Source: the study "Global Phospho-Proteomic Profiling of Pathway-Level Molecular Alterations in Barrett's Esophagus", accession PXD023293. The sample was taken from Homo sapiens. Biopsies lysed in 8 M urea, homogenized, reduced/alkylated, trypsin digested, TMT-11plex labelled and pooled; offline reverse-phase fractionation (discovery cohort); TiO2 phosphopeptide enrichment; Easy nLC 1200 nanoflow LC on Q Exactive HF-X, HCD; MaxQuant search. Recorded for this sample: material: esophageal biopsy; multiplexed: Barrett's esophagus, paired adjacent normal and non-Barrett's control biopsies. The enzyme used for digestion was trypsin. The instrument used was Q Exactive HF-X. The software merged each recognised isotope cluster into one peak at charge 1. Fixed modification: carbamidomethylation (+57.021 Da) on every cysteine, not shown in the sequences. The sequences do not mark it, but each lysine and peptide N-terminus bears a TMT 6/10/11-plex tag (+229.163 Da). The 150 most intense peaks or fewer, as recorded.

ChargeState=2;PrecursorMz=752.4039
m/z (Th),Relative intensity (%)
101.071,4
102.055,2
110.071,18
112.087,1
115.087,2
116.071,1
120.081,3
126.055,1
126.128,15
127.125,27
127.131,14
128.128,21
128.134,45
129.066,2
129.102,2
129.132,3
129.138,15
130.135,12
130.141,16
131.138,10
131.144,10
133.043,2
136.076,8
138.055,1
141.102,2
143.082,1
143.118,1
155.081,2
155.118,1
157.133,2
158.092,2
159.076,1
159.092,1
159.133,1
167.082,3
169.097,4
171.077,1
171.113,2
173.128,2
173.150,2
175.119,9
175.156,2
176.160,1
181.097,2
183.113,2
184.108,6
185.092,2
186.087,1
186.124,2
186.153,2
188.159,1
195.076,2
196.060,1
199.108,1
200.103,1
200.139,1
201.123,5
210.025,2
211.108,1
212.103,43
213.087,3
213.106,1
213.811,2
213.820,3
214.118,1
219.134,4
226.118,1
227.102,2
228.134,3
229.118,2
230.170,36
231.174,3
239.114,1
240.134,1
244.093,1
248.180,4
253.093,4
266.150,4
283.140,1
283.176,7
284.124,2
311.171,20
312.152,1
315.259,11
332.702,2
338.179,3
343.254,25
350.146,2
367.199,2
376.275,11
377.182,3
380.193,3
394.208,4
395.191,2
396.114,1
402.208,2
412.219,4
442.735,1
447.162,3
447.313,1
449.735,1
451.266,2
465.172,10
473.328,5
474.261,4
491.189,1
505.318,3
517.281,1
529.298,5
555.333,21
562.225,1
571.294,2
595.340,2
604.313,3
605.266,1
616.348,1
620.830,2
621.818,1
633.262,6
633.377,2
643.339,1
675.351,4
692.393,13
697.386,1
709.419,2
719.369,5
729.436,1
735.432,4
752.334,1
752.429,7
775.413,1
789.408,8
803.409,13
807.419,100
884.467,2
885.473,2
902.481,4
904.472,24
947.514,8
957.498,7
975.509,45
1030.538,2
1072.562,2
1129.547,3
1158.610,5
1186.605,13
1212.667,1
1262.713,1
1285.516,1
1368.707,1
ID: IPDHDPAPNVTV, secure
Modifications: only the fixed ones
Bond coverage: 9 of 11
Source protein: Ribosome-binding protein 1 (RRBP1, Q9P2E9)
Organism: Homo sapiens
Precursor neutral mass: 1502.793 Da
Assignments:
110.071	immonium H
126.128	tag reporter
127.125	tag reporter
127.131	tag reporter
128.128	tag reporter
128.134	tag reporter
129.132	tag reporter
129.138	tag reporter
130.135	tag reporter
130.141	tag reporter
131.138	tag reporter
131.144	tag reporter
141.102	internal PA-CO
169.097	internal PA
184.108	internal PN-CO
185.092	internal PD-CO
186.124	internal NV-CO
201.123	y2-H2O+
212.103	internal PN
213.087	internal PD
213.106	internal PN iso1
214.118	internal NV
219.134	y2+
230.170	whole tag
231.174	whole tag iso1
253.093	internal DH
266.150	internal PAP
283.140	internal APN
284.124	internal DPA
311.171	internal PNV
315.259	a1+
343.254	b1+
350.146	internal PDH
380.193	internal PAPN
412.219	internal PNVT
465.172	internal PDHD
529.298	y5+
555.333	b3+
562.225	internal PDHDP
633.262	internal PDHDPA
643.339	b10++
692.393	b4+
697.386	y7+
789.408	b5-H2O+
807.419	b5+
904.472	b6+
947.514	a7+
957.498	b7-H2O+
975.509	b7+
1072.562	b8+
1158.610	a9+
1186.605	b9+
1368.707	b11-H2O+